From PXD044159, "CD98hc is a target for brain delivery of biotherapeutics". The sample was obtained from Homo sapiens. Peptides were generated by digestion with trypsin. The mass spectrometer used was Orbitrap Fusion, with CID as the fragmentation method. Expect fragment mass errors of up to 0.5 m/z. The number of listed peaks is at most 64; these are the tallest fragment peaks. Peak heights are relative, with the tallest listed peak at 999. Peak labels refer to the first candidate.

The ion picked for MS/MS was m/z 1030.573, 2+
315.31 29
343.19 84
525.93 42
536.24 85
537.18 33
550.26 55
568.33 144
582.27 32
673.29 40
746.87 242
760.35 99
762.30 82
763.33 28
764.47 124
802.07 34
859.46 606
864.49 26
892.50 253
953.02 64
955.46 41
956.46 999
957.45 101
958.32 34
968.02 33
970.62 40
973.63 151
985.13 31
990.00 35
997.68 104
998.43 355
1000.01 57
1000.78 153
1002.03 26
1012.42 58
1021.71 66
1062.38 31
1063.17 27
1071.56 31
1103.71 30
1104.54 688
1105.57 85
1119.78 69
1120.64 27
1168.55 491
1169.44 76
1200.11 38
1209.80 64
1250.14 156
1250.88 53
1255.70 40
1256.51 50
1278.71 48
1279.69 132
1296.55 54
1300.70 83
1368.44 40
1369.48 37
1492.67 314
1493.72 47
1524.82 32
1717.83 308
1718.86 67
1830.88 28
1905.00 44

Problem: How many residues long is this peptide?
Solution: Peptide length = 14 residues.

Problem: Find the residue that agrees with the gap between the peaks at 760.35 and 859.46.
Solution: Delta = 99.11; match: valine (V) (residue mass 99.07).

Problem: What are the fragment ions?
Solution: y2 +C[Carbamidomethyl]K[TMT6plex] 536.24, y3 +H 673.29, y4 +S 760.35, y5 +V 859.46, y6 +P 956.46, y7 +D 1071.56, y8 +P 1168.55, y9 +Q 1296.55, y11 +PV 1492.67, y11^2 746.87, y13 +PQ 1717.83, b1 +[TMT6plex]-L 343.19, b3 +PQ 568.33, b5 +PV 764.47, b6 +Q 892.50, b8 +PD 1104.54, b10 +PV 1300.70, b12 +SH 1524.82, y9-H2O 1278.71, y9-NH3 1279.69, b3-H2O 550.26, a1 315.31, a6 864.49, prec-H2O^2 1021.71, y2 iso1 537.18, y6 iso1 957.45, b8 iso1 1105.57, y8 iso1 1169.44, y11 iso1 1493.72, y13 iso1 1718.86

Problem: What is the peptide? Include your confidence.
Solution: [TMT6plex]-LPQPVQPDPVSHC[Carbamidomethyl]K[TMT6plex]
Conf.: 99%

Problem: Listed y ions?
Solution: y2, y3, y4, y5, y6, y7, y8, y9, y11 and y13.

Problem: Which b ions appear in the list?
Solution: b1, b3, b5, b6, b8, b10 and b12.